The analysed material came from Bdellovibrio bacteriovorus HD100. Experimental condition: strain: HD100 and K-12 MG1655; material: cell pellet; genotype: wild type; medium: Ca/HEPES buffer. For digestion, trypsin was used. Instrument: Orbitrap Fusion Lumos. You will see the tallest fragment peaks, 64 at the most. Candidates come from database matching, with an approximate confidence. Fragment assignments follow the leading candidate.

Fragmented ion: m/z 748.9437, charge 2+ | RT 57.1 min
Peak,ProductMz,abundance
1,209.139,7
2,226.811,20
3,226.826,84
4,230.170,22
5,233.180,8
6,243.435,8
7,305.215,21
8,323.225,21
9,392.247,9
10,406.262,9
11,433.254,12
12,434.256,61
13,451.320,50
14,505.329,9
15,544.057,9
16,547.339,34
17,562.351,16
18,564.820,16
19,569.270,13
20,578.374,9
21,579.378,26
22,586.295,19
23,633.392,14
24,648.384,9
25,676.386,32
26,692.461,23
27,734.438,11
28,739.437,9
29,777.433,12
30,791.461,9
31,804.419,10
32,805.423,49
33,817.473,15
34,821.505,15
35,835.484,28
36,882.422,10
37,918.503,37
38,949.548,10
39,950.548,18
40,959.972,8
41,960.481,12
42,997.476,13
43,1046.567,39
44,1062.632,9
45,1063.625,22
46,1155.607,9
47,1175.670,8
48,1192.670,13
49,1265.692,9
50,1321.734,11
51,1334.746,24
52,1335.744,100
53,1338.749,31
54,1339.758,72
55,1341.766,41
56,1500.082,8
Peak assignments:
* 305.215 = intact tag
* 406.262 = a1
* 434.256 = b1
* 451.320 = y1
* 547.339 = b2
* 562.351 = y2-NH3
* 579.378 = y2
* 648.384 = a3
* 676.386 = b3
* 692.461 = y3
* 777.433 = a4
* 805.423 = b4
* 821.505 = y4
* 918.503 = b5
* 950.548 = y5
* 1046.567 = b6
* 1063.625 = y6
Best match: [+304.2071]-ELEELQK[+304.2071], probability 50%; alternatively [+304.2071]-EIEELQK[+304.2071], probability 50%
Leucine and isoleucine cannot be told apart here.